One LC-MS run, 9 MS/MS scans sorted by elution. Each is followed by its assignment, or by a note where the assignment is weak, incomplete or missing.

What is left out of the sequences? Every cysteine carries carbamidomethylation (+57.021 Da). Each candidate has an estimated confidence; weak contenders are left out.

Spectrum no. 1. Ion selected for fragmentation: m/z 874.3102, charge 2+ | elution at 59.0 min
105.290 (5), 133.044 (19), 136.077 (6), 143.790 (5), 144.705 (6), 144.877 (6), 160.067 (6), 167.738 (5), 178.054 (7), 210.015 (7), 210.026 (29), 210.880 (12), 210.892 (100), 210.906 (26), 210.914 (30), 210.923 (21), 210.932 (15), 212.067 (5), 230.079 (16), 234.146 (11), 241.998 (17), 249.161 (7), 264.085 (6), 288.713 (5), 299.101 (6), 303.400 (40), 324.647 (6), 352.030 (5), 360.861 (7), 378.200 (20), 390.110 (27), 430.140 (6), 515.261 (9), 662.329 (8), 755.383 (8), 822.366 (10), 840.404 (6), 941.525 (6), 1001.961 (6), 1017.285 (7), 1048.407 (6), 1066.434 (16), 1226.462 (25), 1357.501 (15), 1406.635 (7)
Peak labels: b3 at 390.11; y10 at 1226.46; y4 at 378.20; immonium C(cam) at 133.04; y9 at 1066.43; b2 at 230.08; y11 at 1357.50; y2 at 234.15; y7 at 822.37; y5 at 515.26; y6 at 662.33; b2-H2O at 212.07
Call: DNCMCEDCFHGSSK as its M+1 isotope, probability 0.99
Measured neutral mass: 1746.606 Da (M+1 peak)

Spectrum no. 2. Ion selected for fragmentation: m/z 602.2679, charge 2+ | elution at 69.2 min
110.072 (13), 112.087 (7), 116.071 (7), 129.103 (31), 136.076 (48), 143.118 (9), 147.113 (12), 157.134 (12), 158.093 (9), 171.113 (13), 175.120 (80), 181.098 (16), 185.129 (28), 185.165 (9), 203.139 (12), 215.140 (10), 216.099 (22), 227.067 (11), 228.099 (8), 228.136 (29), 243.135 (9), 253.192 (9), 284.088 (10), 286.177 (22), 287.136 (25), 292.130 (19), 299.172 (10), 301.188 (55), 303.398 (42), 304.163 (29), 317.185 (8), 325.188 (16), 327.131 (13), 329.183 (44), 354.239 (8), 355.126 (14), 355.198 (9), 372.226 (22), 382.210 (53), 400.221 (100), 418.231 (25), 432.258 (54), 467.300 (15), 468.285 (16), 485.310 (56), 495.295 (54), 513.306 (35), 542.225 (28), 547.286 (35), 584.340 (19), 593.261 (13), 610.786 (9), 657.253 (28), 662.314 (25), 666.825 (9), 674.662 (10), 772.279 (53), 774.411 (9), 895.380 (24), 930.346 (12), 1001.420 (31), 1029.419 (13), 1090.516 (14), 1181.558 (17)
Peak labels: y1 at 175.12; y4 at 432.26; b6 at 772.28; immonium Y at 136.08; y5 at 547.29; a9 at 1001.42; b5 at 657.25; b4 at 542.23; y6 at 662.31; y8-NH3 at 895.38; b2 at 292.13; p-H2O^2 at 593.26; b9 at 1029.42; b8 at 930.35; y1-NH3 at 158.09; immonium R-NH3 at 112.09
Call: YQLDDDASVR with a sodium ion in place of a proton (+21.982 Da); the site is not settled, probability 0.90
Measured neutral mass: 1202.521 Da

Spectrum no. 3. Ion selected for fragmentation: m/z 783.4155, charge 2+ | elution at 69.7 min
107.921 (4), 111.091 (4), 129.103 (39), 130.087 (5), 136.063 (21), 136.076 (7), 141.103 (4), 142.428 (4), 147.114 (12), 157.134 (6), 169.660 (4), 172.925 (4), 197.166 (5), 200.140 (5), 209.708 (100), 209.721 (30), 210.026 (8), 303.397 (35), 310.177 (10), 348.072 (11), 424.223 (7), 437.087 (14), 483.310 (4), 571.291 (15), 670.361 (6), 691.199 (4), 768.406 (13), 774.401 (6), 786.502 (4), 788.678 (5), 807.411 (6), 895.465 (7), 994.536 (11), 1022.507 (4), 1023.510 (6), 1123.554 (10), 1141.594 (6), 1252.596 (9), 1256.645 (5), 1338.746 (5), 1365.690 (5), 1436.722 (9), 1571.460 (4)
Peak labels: y1-H2O at 129.10; y4 at 571.29; y1 at 147.11; b9 at 994.54; y9 at 1123.55; y2 at 310.18; y12 at 1436.72; y10 at 1252.60; immonium Y at 136.08; b8 at 895.47; y3 at 424.22; y6 at 807.41; y8 M+1 at 1023.51; y5 at 670.36; p-NH3^2 at 774.40; b10 at 1141.59; b2 at 200.14; y11 at 1365.69; y1-NH3 at 130.09; y8 at 1022.51
Call: KALETTNHVFNYK as its M+1 isotope, probability 0.99
Measured neutral mass: 1564.816 Da (M+1 peak)

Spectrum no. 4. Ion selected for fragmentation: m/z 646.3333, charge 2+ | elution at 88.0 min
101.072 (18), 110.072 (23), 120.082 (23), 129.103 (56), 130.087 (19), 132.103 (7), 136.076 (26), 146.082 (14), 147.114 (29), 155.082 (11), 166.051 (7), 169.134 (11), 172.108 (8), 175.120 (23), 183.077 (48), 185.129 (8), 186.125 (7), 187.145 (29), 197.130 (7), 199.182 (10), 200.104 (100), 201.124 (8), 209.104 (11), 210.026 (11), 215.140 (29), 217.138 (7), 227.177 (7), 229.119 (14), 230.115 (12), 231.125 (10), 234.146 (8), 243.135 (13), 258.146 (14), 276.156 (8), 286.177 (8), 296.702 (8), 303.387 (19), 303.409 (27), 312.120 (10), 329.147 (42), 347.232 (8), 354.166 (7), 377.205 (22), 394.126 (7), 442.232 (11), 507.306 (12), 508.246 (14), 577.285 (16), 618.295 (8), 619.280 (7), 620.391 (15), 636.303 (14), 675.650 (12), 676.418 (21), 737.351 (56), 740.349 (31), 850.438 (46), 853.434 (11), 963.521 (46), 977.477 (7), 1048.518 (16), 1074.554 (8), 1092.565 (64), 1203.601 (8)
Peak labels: b2 at 200.10; y9 at 1092.57; y1-H2O at 129.10; y6 at 737.35; b2-NH3 at 183.08; y7 at 850.44; y8 at 963.52; b3 at 329.15; y1 at 147.11; internal LT at 215.14; internal LT-CO at 187.15; y3 at 377.21; y1-NH3 at 130.09; immonium Q at 101.07; y4 at 508.25; y5 at 636.30; y2-H2O at 258.15; internal EL at 243.14; internal TQ at 230.12; b4 at 442.23; internal LL-CO at 199.18; b3-NH3 at 312.12; y9-H2O at 1074.55; y2 at 276.16; y5-H2O at 618.30; y10-NH3 at 1203.60; a2 at 172.11; internal LT-H2O at 197.13; y5-NH3 at 619.28; internal LL at 227.18
Call: AQELLTQMTEK, probability 0.99
Error: +2.4 ppm
Measured neutral mass: 1290.652 Da

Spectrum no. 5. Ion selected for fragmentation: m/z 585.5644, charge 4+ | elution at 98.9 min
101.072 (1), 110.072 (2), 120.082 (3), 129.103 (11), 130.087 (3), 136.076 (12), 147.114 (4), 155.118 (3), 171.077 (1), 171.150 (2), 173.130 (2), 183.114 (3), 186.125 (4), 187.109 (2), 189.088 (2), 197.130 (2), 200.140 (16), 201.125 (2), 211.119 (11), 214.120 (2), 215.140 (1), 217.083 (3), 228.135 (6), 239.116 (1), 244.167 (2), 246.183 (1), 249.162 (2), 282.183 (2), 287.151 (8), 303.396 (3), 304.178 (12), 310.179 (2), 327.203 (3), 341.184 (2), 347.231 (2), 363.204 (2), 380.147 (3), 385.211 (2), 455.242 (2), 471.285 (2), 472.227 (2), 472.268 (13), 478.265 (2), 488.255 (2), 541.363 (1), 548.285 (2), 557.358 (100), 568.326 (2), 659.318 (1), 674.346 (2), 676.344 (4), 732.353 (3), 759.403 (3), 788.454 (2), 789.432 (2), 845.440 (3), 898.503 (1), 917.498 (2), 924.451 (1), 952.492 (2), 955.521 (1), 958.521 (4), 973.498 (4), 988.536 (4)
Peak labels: a2 at 200.14; y1-H2O at 129.10; b2 at 228.14; y1 at 147.11; y9 at 988.54; b3 at 327.20; y1-NH3 at 130.09; y7 at 788.45; immonium H at 110.07; b3-NH3 at 310.18; y8 at 917.50; y3 at 347.23; immonium Q at 101.07; y2 at 246.18
Call: NLVGVTHTEAEAKAEAEQITVK as its M+1 isotope, probability 0.90
Measured neutral mass: 2338.228 Da (M+1 peak)

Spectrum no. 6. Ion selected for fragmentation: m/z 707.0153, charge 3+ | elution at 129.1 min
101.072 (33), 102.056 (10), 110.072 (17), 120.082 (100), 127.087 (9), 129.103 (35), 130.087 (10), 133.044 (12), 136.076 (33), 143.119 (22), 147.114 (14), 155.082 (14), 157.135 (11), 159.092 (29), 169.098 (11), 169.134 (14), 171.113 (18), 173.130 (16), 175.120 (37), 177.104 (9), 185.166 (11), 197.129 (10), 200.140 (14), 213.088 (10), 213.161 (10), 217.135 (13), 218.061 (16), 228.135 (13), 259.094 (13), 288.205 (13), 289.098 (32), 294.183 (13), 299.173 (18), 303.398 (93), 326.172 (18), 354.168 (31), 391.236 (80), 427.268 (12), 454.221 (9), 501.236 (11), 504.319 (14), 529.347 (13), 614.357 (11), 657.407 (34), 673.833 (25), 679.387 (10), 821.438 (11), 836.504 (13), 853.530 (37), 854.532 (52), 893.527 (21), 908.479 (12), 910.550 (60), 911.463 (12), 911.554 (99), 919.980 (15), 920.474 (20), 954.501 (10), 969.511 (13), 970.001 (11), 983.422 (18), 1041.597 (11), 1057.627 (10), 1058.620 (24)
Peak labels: immonium F at 120.08; y3 at 391.24; y1-H2O at 129.10; immonium Q at 101.07; b3 at 289.10; immonium W at 159.09; b11 at 983.42; immonium H at 110.07; b2 at 218.06; y1 at 147.11; y4 at 504.32; y2 at 294.18; internal GAV at 228.14; a1 at 133.04; y7 at 908.48; y6 at 821.44; y1-NH3 at 130.09
Call: CGAVVGHGGGMVQSMWLPFK as its M+1 isotope, probability 0.90
Measured neutral mass: 2118.024 Da (M+1 peak)

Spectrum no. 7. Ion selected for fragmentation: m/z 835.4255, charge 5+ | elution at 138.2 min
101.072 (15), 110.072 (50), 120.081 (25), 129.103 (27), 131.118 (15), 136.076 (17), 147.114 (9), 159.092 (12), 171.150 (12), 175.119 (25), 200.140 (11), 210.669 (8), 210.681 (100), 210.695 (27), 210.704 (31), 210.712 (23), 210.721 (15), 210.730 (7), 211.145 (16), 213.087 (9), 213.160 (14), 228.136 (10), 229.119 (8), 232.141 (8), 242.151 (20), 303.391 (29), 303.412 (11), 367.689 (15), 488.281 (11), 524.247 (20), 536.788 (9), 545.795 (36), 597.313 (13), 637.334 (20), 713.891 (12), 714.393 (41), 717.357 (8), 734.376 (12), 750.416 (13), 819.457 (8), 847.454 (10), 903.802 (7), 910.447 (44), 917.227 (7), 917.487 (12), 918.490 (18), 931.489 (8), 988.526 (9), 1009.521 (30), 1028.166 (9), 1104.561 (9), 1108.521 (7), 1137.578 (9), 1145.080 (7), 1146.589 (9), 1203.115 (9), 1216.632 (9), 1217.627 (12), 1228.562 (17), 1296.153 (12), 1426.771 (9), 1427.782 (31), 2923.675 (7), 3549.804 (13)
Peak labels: immonium H at 110.07; y7 at 910.45; b9^2 at 545.80; y8 at 1009.52; y1 at 175.12; immonium F at 120.08; y5 at 637.33; y4 at 524.25; immonium Q at 101.07; b6^2 at 367.69; y6 at 750.42; b5 at 597.31; b6 at 734.38; immonium W at 159.09; b21-H2O^2 at 1296.15; b8^2 at 488.28; b7 at 847.45; y9 at 1137.58; b9-H2O^2 at 536.79; b12^2 at 717.36; a7 at 819.46
Call: RNPQTHLKDPDMFWDFLTLRPESAHQVCILFSDR as its M+3 isotope, probability 0.90
Measured neutral mass: 4172.091 Da (M+3 peak)

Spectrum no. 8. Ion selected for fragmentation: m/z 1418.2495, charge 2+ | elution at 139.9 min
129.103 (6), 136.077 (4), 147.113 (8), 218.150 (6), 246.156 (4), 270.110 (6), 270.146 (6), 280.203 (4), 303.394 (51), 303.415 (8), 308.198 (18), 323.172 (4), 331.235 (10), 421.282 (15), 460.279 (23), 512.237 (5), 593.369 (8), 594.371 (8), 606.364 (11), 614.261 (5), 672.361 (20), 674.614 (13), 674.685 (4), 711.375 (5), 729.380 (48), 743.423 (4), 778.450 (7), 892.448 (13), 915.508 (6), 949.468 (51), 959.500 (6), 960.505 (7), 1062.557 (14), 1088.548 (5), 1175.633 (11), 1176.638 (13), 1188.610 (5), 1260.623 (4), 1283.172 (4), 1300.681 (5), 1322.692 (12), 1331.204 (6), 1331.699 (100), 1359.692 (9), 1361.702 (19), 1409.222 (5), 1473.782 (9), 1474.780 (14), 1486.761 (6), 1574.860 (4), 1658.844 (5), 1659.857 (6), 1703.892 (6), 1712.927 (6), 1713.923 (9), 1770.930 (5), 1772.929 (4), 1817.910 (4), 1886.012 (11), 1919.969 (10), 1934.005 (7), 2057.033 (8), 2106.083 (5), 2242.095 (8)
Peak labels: a13 at 1331.70; y9 at 949.47; y7 at 729.38; y4 at 460.28; y6 at 672.36; y13 at 1361.70; internal PPI at 308.20; internal PPIL at 421.28; y10 at 1062.56; y14 at 1474.78; y8 at 892.45; y11 M+1 at 1176.64; y25-NH3^2 at 1322.69; y11 at 1175.63; internal PPILGQ at 606.36; y3 at 331.24; b13 at 1359.69; y1 at 147.11; b6 M+1 at 594.37; b6 at 593.37; b8 at 778.45; y1-H2O at 129.10; y25^2 at 1331.20; b9 at 915.51; b16 M+1 at 1659.86; y2 at 218.15; internal GPD at 270.11; b3 at 270.15; b16 at 1658.84; y7-H2O at 711.38; y17 at 1817.91; b12 at 1260.62; immonium Y at 136.08
Call: TAPPILGQHTDEVLGELLGYGPDELAK as its M+2 isotope, probability 0.99
Measured neutral mass: 2834.484 Da (M+2 peak)

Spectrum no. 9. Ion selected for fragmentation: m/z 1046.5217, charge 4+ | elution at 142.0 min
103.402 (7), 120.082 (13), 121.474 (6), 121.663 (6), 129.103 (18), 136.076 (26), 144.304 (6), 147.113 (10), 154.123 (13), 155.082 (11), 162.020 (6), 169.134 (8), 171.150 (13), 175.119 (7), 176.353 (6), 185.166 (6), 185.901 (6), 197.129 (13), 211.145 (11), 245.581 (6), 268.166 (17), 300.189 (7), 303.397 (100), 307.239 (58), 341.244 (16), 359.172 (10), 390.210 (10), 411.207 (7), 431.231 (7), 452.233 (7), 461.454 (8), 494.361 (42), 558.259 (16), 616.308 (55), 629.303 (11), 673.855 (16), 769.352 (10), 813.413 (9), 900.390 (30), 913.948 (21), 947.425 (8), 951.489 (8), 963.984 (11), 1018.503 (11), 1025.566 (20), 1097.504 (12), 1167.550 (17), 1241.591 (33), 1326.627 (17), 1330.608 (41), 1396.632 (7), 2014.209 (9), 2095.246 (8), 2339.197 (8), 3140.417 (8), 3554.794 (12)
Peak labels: y6 at 616.31; b12 at 1330.61; y11 at 1241.59; b8 at 900.39; immonium Y at 136.08; y16^2 at 913.95; b11 at 1167.55; internal PVA at 268.17; internal PPSFE at 558.26; immonium F at 120.08; y4 at 390.21; internal PFN at 359.17; b7 at 769.35; internal PVAY at 431.23; y1 at 175.12
Call: SIHTTNDMPVAYPPSFEALALVPFNINPHYLDPEAGSR as its M+2 isotope, probability 0.60
Measured neutral mass: 4182.058 Da (M+2 peak)

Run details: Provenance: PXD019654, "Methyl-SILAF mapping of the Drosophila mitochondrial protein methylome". The sample was prepared from Drosophila melanogaster. Enzyme: trypsin. For these spectra the fragmentation method was HCD.